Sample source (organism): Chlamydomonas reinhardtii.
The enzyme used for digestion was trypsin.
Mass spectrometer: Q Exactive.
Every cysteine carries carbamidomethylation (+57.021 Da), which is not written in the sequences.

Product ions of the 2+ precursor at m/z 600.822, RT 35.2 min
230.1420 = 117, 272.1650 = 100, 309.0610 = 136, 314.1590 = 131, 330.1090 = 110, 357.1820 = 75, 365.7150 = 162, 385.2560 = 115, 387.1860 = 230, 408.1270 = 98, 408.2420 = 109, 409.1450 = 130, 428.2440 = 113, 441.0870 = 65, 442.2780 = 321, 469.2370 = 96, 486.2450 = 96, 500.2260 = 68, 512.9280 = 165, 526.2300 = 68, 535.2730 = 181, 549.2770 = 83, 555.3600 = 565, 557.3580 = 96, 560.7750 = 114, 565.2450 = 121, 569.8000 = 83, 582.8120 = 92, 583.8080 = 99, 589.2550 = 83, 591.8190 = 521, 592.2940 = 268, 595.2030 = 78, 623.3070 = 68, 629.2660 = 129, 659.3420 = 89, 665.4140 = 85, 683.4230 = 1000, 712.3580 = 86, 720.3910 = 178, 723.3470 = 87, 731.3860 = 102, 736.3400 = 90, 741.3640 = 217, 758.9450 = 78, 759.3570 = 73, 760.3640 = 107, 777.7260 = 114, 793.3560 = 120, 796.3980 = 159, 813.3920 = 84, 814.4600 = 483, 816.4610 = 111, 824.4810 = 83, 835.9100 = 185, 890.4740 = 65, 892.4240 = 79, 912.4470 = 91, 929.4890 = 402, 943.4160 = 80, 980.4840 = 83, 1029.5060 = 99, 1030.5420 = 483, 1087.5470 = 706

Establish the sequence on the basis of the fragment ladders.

At charge 2+, a precursor m/z of 600.822 gives a neutral mass of 1199.629 Da.

y series | from C-terminus | start H2O + H+ (19.018):
y? 385.2560: +366.2382 = a stretch of undetermined residues
y? 442.2780: +57.0220 = G
y? 555.3600: +113.0820 = L/I
y? 683.4230: +128.0630 = Q
y? 814.4600: +131.0370 = M
y? 929.4890: +115.0290 = a mass that would fit D
y? 1030.5420: +101.0530 = T
y? 1087.5470: +57.0050 = G
MH+ - last y ion: 113.09 = L/I

b ladder as read from the N-terminus, with a proton (1.007) as the base:
b? 272.1650: +271.1577 = a stretch of undetermined residues
b? 387.1860: +115.0210 = a mass that would fit D
b? 759.3570: +372.1710 = a mass that would fit W + W

Sequence with mass gaps: LGT[gap 115.0210]MQLG[gap 366.2382]. Leu and Ile weigh the same, so both are written L.

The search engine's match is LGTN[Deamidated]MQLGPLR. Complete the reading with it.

The gap of 115.0210 is N[Deamidated], calculated 115.027.
The gap of 366.2382 is PLR, calculated 366.238.
Total: 1199.633 Da calculated, 1199.629 Da from the precursor.

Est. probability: 99%
Explained peaks: 272.1650 b3, 385.2560 y3, 387.1860 b4, 442.2780 y4, 500.2260 b5-H2O, 535.2730 y10-H2O++, 555.3600 y5, 591.8190 p-H2O++, 629.2660 b6-NH3, 683.4230 y6, 741.3640 b7-H2O, 759.3570 b7, 814.4600 y7, 912.4470 y8-NH3, 929.4890 y8, 1030.5420 y9, 1087.5470 y10